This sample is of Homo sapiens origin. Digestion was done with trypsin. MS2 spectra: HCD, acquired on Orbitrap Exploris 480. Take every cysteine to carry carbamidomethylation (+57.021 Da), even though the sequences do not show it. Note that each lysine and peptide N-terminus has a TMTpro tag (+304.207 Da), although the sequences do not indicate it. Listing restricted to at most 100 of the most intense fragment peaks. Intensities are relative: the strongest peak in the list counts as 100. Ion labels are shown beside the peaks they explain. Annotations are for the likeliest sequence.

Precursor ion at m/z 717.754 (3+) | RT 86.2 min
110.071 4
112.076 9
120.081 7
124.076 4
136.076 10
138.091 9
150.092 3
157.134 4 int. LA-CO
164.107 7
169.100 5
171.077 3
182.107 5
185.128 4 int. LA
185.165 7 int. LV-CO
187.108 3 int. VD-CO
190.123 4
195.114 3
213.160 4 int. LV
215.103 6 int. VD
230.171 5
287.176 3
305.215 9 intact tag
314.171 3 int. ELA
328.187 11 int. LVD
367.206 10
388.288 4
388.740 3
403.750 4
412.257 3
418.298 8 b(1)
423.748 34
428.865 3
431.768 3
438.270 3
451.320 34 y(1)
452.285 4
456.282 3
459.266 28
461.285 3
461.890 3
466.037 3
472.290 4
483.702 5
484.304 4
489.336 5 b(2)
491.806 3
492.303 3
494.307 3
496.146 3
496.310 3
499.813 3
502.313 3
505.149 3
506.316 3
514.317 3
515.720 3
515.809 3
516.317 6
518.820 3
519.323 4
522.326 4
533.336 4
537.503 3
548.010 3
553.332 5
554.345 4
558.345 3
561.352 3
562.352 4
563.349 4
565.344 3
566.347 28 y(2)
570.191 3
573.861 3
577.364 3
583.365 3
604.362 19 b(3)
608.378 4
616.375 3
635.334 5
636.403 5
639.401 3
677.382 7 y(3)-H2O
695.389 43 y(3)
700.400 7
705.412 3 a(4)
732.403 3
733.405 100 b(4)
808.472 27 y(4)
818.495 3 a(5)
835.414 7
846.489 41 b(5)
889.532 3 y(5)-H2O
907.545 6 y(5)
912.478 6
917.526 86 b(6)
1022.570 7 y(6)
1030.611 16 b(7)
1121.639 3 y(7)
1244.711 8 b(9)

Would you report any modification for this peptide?
Modifications to report: none.

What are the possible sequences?
LADELALVDVIEDK
Estimated probability: 0.90
Alternatives: LADELALVDVLEDK (confidence 0.10)
I/L variants: identical fragment masses.

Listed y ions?
y1, y2, y3, y4, y5, y6 and y7.

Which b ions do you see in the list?
b1, b2, b3, b4, b5, b6, b7 and b9.

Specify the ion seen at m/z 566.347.
m/z 566.347 is labelled y(2), which refers to the last 2 residues (DK), charge 1+.

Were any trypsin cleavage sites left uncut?
None present.